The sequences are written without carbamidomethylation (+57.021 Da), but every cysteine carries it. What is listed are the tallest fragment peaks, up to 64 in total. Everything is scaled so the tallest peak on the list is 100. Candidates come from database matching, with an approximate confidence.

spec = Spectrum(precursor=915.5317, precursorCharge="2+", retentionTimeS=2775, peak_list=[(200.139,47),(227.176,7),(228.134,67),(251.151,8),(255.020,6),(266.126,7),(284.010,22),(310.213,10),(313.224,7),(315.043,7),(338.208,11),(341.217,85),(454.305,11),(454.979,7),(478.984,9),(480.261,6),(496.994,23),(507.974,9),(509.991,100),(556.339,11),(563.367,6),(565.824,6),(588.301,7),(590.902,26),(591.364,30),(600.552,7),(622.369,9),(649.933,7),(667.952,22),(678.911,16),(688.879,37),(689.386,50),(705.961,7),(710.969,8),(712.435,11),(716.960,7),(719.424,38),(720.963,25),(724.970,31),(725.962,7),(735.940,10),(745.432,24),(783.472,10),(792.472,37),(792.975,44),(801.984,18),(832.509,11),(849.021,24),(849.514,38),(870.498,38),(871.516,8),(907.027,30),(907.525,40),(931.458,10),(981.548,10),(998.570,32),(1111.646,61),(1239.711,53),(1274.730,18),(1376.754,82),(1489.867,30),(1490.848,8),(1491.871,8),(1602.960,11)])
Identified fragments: 200.139 -> a2, 227.176 -> internal IL, 228.134 -> b2, 251.151 -> internal LH, 266.126 -> internal HQ, 310.213 -> internal PVI, 313.224 -> a3, 341.217 -> b3, 454.305 -> b4, 556.339 -> y5, 563.367 -> a5, 591.364 -> b5, 688.879 -> y12^2+, 689.386 -> y12^2+ 13C, 712.435 -> y6, 719.424 -> b6, 735.940 -> b13^2+, 745.432 -> y13^2+, 783.472 -> y7, 792.472 -> b14^2+, 792.975 -> y14-H2O^2+, 801.984 -> y14^2+, 832.509 -> b7, 849.021 -> b15^2+, 849.514 -> y15-H2O^2+, 870.498 -> y8, 907.027 -> prec-NH3^2+, 907.525 -> prec-NH3^2+ 13C, 981.548 -> y9-NH3, 998.570 -> y9, 1111.646 -> y10, 1239.711 -> y11, 1274.730 -> b11, 1376.754 -> y12, 1489.867 -> y13, 1602.960 -> y14
Proposed peptide: NILLHQLQSARPVILD (prob. 0.99)
Mods: none | Calculated mass: 1829.0523 Da | Order not fixed by the main ion series: N1-I2, P12-V13

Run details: Sample origin: Homo sapiens. MS2 fragmentation method: HCD.